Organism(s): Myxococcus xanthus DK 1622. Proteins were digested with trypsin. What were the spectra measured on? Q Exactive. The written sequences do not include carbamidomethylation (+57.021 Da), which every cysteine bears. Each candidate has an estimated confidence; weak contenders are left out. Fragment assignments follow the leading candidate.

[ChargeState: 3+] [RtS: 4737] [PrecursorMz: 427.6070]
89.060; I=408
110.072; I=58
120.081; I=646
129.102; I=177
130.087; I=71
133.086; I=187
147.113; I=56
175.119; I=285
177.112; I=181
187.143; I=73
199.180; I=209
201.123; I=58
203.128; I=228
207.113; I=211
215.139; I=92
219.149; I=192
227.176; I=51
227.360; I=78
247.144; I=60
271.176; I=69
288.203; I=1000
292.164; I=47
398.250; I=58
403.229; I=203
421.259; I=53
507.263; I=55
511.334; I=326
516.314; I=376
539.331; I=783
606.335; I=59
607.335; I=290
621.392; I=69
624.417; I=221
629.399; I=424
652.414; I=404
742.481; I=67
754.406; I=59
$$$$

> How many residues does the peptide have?
11 amino acid residues.

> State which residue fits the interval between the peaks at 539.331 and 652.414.
Subtraction gives 113.083, which matches the residue mass of leucine or isoleucine (L/I) (113.084).

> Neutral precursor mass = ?
Neutral mass: 1279.799 Da; formula: (m/z − 1.00728) × 3.

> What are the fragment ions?
* 175.12 = y1
* 199.18 = LI-28 internal
* 227.18 = LI internal
* 271.18 = y2-17
* 288.20 = y2
* 403.23 = y3
* 511.33 = a5
* 516.31 = y4
* 539.33 = b5
* 624.42 = a6
* 629.40 = y5
* 652.41 = b6
* 742.48 = y6

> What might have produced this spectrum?
RTPALILLDLR
Certainty: 0.99

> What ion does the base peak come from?
The identity of the m/z 288.203 peak is y2: the last 2 residues (LR), charge 1+.

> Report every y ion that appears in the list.
y1, y2, y3, y4, y5 and y6.